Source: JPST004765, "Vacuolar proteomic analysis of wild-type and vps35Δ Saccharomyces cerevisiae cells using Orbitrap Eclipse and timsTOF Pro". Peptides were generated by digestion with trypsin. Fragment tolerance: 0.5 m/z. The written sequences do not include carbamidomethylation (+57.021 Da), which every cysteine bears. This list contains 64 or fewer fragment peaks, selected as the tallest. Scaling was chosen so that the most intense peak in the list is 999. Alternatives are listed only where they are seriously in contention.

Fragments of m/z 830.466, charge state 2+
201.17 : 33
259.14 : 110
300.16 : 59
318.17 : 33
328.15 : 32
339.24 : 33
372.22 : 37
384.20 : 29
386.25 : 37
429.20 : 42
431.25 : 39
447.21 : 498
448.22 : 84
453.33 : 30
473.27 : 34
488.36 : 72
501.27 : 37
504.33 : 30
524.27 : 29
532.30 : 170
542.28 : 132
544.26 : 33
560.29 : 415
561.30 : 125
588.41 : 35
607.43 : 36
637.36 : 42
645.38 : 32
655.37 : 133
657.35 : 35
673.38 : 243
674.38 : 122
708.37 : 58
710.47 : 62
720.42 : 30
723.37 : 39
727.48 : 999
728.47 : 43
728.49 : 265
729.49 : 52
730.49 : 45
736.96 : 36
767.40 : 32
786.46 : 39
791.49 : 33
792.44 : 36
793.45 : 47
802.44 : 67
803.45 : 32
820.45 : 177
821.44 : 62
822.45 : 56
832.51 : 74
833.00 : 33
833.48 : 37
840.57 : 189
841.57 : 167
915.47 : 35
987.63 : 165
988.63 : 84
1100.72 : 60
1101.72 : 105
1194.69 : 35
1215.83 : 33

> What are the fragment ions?
259.14	y_2-17
300.16	b_3-18
318.17	b_3
372.22	y_3-17
429.20	b_4-18
447.21	b_4
448.22	b_4 13C
532.30	a_5
542.28	b_5-18
560.29	b_5
561.30	b_5 13C
607.43	y_10^2+
645.38	a_6
655.37	b_6-18
673.38	b_6
674.38	b_6 13C
710.47	y_6-17
727.48	y_6
728.47	y_6 13C
792.44	a_7
802.44	b_7-18
803.45	b_7-18 13C
820.45	b_7
821.44	b_7 13C
840.57	y_7
915.47	b_8-18
987.63	y_8
988.63	y_8 13C
1100.72	y_9

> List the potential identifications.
{"STEEILFIPQLLTR": "99%"}

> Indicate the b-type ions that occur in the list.
b3, b4, b5, b6 and b7.